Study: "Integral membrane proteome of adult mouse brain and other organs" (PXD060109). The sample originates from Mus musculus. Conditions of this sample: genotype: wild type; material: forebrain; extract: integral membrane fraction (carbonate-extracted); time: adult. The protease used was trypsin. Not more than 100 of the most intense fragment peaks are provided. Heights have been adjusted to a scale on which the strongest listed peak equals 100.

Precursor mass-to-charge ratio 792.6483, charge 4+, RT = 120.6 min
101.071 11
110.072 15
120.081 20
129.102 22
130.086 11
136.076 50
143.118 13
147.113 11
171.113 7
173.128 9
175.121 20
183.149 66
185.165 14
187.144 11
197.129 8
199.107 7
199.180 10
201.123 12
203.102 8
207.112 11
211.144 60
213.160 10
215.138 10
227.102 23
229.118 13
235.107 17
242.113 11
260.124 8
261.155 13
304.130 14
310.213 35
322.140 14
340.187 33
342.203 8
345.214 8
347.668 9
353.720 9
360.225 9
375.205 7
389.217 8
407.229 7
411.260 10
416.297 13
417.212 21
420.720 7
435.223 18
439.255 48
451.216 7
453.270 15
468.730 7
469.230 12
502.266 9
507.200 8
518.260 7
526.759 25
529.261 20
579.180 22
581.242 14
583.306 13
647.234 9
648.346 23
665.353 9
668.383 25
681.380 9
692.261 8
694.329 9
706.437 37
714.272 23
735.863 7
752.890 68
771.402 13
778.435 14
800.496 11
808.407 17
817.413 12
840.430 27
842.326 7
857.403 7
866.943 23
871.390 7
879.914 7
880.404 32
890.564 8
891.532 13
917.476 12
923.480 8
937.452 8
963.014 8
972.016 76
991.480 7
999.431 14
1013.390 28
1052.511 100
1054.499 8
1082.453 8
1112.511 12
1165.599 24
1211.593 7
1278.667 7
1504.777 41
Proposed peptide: YASIC(triox)QQNGIVPIVEPEILPDGDHDLKR
Confidence in the match: 85%
PTMs: trioxidation on C5
Chemical formula: C137H219N37O47S
Theoretical neutral mass: 3166.5605 Da
Bonds covered: 18 of 27
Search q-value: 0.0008
Residues the ladder does not order: Y1-A2, C5-Q6, N8-G9, I10-V11, P16-E17, P20-D21, G22-D23, H24-D25, L26-K27
Ion assignments: 175.121 = y1, 416.297 = y3, 668.383 = y5, 840.430 = y7, 420.720 = y7++, 1052.511 = y9, 526.759 = y9++, 1165.599 = y10, 583.306 = y10++, 1278.667 = y11, 1504.777 = y13, 752.890 = y13++, 502.266 = y13+++, 817.413 = y14++, 866.943 = y15++, 923.480 = y16++, 972.016 = y17++, 648.346 = y17+++, 235.107 = b2, 322.140 = b3, 435.223 = b4, 714.272 = b6, 842.326 = b7, 1013.390 = b9, 937.452 = y8-H2O, 469.230 = y8-H2O++, 808.407 = y14-H2O++, 963.014 = y17-H2O++, 304.130 = b3-H2O, 417.212 = b4-H2O, 207.112 = a2, 407.229 = a4, 143.118 = internal GI-CO, 171.113 = internal GI, 173.128 = internal SI-CO, 183.149 = internal PI-CO, 185.165 = internal IV-CO, 197.129 = internal VP, 199.107 = internal EP-CO, 201.123 = internal SI, 211.144 = internal PI, 213.160 = internal IV, 227.102 = internal EP, 229.118 = internal VE, 310.213 = internal IVP, 340.187 = internal PEI, 342.203 = internal IVE, 439.255 = internal PIVE, 453.270 = internal PEIL, 665.353 = internal PIVEPE, 101.071 = immonium Q, 110.072 = immonium H, 136.076 = immonium Y